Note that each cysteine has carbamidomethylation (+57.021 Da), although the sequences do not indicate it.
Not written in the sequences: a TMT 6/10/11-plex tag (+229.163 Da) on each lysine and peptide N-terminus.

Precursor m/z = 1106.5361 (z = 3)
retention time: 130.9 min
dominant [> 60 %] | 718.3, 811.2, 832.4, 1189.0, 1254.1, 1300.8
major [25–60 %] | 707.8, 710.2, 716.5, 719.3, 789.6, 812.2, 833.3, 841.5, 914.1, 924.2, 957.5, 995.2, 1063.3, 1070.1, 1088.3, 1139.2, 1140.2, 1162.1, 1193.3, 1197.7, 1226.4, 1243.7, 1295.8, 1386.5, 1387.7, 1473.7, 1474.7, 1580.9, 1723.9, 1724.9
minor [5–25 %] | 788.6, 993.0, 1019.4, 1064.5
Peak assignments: b20²⁺ 1254.1 | y5 811.2 | b5 832.4 | b4 718.3 | y21²⁺ 1300.8 | y12 1473.7 | y6 924.2 | y9 1139.2 | b10²⁺ 716.5 | b18²⁺ 1162.1 | y14 M+1 1724.9 | y12 M+1 1474.7 | y9 M+1 1140.2 | y17²⁺ 1063.3 | y14 1723.9 | b5 M+1 833.3 | y4 710.2 | b4 M+1 719.3 | b19²⁺ 1197.7 | y11 1386.5 | y20²⁺ 1243.7 | y10 1226.4 | b8 1193.3 | y5 M+1 812.2 | b14-H2O²⁺ 957.5 | y7 995.2 | y11 M+1 1387.7 | b12²⁺ 841.5
Proposed peptides: {"FLLDNPYTHTYSYSCSGSAITCSSK": "99%"}
Modifications: only the fixed ones; Calculated monoisotopic mass: 3316.5786 Da; Precursor mass error: +2.4 ppm; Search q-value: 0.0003; Protein's organism: Homo sapiens

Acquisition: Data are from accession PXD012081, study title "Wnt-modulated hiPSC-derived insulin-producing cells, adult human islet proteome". The origin of the sample is Homo sapiens. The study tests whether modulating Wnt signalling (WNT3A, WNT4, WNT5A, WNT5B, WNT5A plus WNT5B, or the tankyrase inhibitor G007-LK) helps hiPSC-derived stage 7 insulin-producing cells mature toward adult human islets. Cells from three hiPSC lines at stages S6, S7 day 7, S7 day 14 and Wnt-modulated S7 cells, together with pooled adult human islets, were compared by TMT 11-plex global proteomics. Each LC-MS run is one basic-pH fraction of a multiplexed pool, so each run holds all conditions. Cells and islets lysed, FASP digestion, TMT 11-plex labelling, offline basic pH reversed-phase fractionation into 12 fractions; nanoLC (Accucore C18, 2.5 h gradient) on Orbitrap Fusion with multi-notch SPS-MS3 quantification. Experimental condition: run type: fraction series; material: hiPSC-derived pancreatic endocrine cells and adult pancreatic islets (mixed in TMT pool); extract: basic pH reversed-phase peptide fraction. Protease: trypsin. Spectra were recorded on Orbitrap Fusion using CID fragmentation. Fragments were measured at unit resolution, so match them within 0.5 m/z.